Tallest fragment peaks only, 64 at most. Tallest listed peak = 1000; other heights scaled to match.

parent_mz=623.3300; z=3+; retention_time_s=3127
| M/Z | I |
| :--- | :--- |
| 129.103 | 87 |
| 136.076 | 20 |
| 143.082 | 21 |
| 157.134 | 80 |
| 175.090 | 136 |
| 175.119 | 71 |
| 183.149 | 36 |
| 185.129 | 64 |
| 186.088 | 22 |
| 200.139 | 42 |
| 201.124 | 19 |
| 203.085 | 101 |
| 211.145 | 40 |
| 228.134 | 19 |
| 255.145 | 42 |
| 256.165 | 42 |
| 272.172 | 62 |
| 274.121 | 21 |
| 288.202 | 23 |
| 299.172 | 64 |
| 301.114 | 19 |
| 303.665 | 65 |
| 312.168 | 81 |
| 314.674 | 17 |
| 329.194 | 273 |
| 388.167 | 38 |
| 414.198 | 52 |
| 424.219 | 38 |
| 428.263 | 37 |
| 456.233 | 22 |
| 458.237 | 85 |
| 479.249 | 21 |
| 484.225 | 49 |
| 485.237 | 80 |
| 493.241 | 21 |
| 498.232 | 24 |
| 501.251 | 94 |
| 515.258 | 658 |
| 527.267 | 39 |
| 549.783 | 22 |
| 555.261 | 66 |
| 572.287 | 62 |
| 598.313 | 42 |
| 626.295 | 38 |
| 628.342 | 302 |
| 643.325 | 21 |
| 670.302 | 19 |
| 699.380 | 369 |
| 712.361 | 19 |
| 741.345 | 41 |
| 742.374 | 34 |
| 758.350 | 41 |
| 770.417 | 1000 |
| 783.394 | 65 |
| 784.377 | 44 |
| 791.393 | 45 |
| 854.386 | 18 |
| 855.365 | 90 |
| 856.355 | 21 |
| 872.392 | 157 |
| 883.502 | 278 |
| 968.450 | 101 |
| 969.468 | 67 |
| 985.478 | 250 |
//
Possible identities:
#1 AMANLAADNLIAALGEGPR: 0.99
Mods: none
Chemical formula: C79H134N24O26S
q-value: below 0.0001
Measured neutral mass: 1866.968 Da
Fragment ions: 770.417 y8; 515.258 y5; 699.380 y7; 628.342 y6; 883.502 y9; 329.194 y3; 985.478 b10; 872.392 b9; 175.090 a2; 203.085 b2; 968.450 b10-17; 501.251 b5; 855.365 b9-17; 458.237 y4; 312.168 y3-17; 157.134 internal LA-28; 175.119 y1; 555.261 b6-17; 299.172 internal ANL; 185.129 internal LA; 572.287 b6; 272.172 y2; 414.198 internal ADNL; 484.225 b5-17; 255.145 y2-17; 256.165 internal LAA; 200.139 internal NL-28; 758.350 b8; 626.295 b7-17; 388.167 b4; 498.232 y5-17; 186.088 internal AN; 274.121 b3; 143.082 internal AA; 643.325 b7; 301.114 internal ADN; 228.134 internal NL; 854.386 b9-18; 314.674 y6^2

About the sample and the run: This sample is of Burkholderia sp. H5.7(2011) origin. Protein digestion was performed with trypsin. Acquisition was done on Q Exactive.